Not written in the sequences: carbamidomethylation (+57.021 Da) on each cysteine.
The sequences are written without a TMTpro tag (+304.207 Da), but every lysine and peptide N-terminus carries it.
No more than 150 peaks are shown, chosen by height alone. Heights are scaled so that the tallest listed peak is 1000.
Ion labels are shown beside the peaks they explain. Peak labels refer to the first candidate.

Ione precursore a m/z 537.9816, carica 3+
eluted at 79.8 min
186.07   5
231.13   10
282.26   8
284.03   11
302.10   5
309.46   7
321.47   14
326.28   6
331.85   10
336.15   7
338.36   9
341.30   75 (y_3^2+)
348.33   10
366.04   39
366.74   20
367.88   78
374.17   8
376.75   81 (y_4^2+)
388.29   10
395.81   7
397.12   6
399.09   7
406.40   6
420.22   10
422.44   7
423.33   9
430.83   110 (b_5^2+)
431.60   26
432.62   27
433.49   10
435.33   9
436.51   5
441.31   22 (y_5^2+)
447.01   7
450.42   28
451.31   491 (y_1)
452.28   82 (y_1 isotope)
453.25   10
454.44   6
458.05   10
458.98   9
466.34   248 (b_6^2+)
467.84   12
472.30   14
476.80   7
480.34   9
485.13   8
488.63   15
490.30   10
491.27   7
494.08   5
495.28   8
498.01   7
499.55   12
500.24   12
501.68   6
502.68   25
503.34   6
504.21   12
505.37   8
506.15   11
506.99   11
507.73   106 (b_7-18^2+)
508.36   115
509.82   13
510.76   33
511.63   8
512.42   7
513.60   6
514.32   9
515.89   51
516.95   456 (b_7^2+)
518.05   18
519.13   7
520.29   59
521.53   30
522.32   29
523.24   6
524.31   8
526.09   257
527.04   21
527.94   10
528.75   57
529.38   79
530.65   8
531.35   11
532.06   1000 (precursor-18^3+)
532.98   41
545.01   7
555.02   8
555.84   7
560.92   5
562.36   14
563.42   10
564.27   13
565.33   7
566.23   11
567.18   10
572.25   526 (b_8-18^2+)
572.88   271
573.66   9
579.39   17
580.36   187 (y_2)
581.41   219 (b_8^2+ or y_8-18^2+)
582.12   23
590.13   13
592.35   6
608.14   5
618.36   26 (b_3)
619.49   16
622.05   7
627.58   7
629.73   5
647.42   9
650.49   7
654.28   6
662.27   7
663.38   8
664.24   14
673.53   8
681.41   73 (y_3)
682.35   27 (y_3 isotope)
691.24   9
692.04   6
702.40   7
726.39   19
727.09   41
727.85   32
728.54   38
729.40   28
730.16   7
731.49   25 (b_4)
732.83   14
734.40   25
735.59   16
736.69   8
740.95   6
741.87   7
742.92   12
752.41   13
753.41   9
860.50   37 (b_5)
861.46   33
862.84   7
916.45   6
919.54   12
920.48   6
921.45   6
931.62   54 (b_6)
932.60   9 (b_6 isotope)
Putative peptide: QANLEATEK (near certain)
Calculated mass: 1610.9125 Da; Matched intensity: 61%; Bonds covered: 6 of 8; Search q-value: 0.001; From protein: Golgin subfamily B member 1 (GOLGB1, Q14789); Organism: Homo sapiens; Neutral mass: 1610.923 Da

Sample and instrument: The sample is from Homo sapiens. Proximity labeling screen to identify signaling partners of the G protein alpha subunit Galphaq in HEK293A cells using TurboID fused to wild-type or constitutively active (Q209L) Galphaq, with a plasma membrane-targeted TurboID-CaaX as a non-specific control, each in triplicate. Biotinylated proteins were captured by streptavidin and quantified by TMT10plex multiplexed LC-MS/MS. Experimental condition: strain: HEK293A; material: cells; extract: streptavidin pulldown of biotinylated proteins; multiplexed conditions: Galphaq(Q209L)-TurboID, Galphaq(wild type)-TurboID, TurboID-CaaX control. The peptides result from digestion with trypsin. Instrument and fragmentation method: Orbitrap Fusion, CID. Expect fragment mass errors of up to 0.5 m/z.